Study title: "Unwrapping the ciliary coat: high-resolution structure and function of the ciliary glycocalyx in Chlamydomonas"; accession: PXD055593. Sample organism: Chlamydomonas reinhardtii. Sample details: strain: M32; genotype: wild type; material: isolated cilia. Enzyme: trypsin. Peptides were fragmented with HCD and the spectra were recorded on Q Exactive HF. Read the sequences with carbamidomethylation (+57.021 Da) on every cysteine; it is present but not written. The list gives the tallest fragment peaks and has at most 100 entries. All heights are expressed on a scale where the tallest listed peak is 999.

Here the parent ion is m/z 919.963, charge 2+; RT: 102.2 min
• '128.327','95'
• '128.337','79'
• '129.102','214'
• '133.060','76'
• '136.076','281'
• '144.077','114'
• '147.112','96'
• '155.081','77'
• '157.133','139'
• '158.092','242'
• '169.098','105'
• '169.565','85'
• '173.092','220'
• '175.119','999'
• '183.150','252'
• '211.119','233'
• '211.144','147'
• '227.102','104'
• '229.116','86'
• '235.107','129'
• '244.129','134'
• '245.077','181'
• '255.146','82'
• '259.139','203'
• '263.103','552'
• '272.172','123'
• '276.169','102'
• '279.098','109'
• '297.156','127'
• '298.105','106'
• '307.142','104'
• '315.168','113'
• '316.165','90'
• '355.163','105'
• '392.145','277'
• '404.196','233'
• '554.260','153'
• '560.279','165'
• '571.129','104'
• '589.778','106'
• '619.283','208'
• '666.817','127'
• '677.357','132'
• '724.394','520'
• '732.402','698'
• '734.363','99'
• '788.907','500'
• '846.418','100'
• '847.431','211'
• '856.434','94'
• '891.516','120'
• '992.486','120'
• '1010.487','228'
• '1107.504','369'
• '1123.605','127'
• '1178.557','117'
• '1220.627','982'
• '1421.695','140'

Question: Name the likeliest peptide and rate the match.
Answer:
- FDEARPLYDAATAAATR (0.99)

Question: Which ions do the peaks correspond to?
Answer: 175.119: y(1) | 276.169: y(2) | 732.402: y(8) | 847.431: y(9) | 1010.487: y(10) | 1220.627: y(12) | 724.394: y(14)(2+) | 788.907: y(15)(2+) | 846.418: y(16)(2+) | 263.103: b(2) | 392.145: b(3) | 619.283: b(5) | 992.486: b(8) | 1107.504: b(9) | 554.260: b(9)(2+) | 1178.557: b(10) | 589.778: b(10)(2+) | 158.092: y(1)-NH3 | 259.139: y(2)-NH3 | 666.817: b(12)-H2O(2+) | 235.107: a(2) | 155.081: int AT-H2O | 173.092: int AT | 183.150: int PL-CO | 211.144: int PL | 244.129: int AAT | 245.077: int DE | 279.098: int YD | 315.168: int AATA | 136.076: imm(Y)

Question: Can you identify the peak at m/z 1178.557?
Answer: Ion b(10) is the peak at m/z 1178.557: the first 10 residues (FDEARPLYDA), charge 1+.